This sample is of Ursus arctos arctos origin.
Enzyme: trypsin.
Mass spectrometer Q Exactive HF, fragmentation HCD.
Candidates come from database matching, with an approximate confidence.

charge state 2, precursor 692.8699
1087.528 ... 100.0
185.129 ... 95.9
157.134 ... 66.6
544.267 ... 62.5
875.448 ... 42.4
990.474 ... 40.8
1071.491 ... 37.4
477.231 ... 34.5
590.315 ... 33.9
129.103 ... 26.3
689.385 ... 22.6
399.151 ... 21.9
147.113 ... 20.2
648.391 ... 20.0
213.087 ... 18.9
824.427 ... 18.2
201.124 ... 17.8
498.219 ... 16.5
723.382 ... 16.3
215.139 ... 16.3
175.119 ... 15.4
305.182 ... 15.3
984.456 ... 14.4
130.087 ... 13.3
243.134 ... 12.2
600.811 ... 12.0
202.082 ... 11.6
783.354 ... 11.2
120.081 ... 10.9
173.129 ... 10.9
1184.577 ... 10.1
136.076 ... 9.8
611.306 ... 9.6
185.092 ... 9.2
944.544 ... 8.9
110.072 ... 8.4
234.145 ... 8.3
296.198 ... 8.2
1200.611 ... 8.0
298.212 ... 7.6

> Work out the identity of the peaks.
147.113  y1
305.182  y3
477.231  y5
590.315  y6
689.385  y7
875.448  y9
990.474  y10
1087.528  y11
544.267  y11++
1200.611  y12
600.811  y12++
185.129  b2
298.212  b3
129.103  y1-H2O
130.087  y1-NH3
201.124  y2-NH3
157.134  a2
185.092  int PD-CO
213.087  int PD
399.151  int PDGE
498.219  int PDGEV
611.306  int PDGEVI

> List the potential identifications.
AILPDGEVIGDSAK
Probability: 99%

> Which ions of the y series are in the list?
y1, y3, y5, y6, y7, y9, y10, y11 and y12.